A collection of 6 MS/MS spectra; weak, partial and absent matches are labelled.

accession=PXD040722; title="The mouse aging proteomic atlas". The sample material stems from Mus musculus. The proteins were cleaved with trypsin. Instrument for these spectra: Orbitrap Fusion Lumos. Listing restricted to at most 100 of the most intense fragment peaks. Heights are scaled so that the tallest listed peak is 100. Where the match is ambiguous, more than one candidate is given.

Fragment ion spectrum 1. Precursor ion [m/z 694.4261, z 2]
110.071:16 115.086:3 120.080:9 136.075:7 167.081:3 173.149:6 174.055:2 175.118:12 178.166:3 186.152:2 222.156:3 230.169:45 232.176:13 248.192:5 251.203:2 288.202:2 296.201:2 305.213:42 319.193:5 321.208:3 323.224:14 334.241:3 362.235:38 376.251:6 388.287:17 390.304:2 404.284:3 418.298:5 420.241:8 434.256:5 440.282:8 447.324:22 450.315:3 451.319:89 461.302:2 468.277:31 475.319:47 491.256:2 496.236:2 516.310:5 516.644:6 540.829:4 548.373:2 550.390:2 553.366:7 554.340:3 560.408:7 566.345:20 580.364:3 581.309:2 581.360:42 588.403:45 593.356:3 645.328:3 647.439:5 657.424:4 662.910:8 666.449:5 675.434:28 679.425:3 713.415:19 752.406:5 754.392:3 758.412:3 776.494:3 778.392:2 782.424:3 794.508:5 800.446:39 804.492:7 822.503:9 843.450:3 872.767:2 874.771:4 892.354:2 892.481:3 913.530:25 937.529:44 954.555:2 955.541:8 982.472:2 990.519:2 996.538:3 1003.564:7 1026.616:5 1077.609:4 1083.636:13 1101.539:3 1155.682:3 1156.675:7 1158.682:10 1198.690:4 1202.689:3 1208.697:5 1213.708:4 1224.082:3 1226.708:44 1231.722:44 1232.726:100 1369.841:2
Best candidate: no reliable match

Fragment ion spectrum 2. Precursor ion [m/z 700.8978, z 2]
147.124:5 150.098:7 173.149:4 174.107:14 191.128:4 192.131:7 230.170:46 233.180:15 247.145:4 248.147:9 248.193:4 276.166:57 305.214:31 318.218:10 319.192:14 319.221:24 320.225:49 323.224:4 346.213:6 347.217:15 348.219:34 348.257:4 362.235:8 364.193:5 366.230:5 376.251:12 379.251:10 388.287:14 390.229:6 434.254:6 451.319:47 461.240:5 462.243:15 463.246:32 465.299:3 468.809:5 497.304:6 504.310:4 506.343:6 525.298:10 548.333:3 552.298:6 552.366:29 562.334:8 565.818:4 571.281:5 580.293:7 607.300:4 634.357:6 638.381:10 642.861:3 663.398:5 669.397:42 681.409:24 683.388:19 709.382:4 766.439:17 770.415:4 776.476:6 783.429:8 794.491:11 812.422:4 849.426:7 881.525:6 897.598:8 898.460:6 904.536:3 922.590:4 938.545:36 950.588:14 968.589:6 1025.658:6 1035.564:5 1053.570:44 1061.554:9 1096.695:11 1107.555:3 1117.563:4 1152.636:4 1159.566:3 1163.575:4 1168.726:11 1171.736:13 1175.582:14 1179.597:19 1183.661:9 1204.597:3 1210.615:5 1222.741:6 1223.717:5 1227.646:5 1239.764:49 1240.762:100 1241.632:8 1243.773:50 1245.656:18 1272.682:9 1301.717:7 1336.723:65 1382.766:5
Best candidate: unknown

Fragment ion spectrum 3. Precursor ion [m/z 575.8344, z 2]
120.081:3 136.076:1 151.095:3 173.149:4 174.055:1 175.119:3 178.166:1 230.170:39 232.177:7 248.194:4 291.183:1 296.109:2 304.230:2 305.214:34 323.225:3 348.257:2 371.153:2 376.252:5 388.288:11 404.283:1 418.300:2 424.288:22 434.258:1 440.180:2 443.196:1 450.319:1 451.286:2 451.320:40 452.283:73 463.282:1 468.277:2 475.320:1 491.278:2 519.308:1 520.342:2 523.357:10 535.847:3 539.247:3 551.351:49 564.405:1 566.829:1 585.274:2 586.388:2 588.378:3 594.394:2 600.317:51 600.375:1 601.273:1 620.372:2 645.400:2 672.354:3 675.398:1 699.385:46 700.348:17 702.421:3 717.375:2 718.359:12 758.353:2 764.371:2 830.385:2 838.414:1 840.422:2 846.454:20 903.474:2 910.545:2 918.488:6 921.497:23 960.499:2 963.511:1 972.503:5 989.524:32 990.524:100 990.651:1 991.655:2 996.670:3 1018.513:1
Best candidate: no peptide assigned

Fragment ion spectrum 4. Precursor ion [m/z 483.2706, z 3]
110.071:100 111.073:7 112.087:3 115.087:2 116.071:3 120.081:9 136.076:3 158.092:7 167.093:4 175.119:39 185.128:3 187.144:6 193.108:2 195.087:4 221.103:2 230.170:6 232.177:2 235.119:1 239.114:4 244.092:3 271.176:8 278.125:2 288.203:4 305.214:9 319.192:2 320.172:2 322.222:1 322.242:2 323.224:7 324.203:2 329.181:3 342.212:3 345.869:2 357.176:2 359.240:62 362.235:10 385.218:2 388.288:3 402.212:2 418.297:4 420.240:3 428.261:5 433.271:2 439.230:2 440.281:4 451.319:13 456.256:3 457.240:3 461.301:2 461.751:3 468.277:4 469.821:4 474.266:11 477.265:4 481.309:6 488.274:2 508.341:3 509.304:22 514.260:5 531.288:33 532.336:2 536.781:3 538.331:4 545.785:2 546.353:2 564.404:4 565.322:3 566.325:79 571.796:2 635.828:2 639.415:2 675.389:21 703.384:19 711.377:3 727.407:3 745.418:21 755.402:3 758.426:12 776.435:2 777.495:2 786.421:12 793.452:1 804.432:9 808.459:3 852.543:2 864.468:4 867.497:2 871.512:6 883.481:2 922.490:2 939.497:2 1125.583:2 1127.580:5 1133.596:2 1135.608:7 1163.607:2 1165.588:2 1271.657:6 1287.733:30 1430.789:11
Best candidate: unassigned

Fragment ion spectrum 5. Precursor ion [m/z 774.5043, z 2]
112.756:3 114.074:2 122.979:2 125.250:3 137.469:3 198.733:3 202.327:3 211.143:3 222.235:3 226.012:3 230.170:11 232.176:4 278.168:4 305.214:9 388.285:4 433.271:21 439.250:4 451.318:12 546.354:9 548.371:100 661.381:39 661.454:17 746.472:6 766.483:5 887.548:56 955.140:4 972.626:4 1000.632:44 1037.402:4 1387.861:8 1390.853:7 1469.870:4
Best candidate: (tmtpro)-QLDLLLPK(tmtpro)
Certainty: 0.85
Other possibilities: something else - 0.15
Mods: a TMTpro tag on the N-terminus and a TMTpro tag on K8
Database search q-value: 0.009
Assignments: 451.318 (y1), 548.371 (y2), 661.454 (y3), 433.271 (b1), 546.354 (b2), 661.381 (b3), 887.548 (b5), 1000.632 (b6), 211.143 (int LP), 305.214 (cleaved tag)

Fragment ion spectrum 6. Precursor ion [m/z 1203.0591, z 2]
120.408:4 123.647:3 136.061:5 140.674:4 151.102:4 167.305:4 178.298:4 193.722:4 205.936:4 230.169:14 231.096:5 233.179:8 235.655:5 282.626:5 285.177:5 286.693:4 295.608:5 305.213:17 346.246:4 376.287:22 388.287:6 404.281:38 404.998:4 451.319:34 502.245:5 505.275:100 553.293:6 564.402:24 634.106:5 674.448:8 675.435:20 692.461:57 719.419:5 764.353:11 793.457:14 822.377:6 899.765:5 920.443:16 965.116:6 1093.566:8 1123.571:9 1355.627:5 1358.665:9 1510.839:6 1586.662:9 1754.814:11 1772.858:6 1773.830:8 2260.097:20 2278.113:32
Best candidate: unidentified